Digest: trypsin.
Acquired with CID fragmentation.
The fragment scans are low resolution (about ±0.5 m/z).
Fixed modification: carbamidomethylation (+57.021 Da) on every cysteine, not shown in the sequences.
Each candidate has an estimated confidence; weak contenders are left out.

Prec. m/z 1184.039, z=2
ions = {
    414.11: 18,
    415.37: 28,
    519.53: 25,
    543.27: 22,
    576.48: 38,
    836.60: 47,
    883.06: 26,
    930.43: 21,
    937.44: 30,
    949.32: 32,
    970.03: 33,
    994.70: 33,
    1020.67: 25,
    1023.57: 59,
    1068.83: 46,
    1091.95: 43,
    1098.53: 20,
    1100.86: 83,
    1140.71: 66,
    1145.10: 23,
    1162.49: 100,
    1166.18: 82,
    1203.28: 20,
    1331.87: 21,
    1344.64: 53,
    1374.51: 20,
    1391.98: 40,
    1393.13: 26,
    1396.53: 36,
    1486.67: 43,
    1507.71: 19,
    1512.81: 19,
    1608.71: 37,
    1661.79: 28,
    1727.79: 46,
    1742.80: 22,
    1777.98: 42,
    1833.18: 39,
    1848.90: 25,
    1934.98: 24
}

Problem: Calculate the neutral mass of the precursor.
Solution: Result 2366.063 Da; calc: (m/z − 1.00728) × 2.

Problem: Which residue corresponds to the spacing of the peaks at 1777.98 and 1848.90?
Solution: Observed 70.92, residue mass 71.04, matched to alanine (A).

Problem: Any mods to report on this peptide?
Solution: No, none.

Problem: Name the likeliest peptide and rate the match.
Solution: NVNSGLSSTYDEYTFVADQEK 99%

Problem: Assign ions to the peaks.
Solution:
mz,ion
415.37,b4
519.53,y4
836.60,y7
883.06,y15-H2O^2+
937.44,y8
1020.67,y18^2+
1023.57,b10
1100.86,y9
1344.64,y11
1507.71,y12
1608.71,y13
1661.79,b15-NH3
1777.98,b16
1848.90,b17
1934.98,y17-H2O

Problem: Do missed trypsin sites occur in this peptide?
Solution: No site was missed.

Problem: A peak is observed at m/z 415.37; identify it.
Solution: The ion observed at m/z 415.37 is b4. It represents the first 4 residues (NVNS), charge 1+.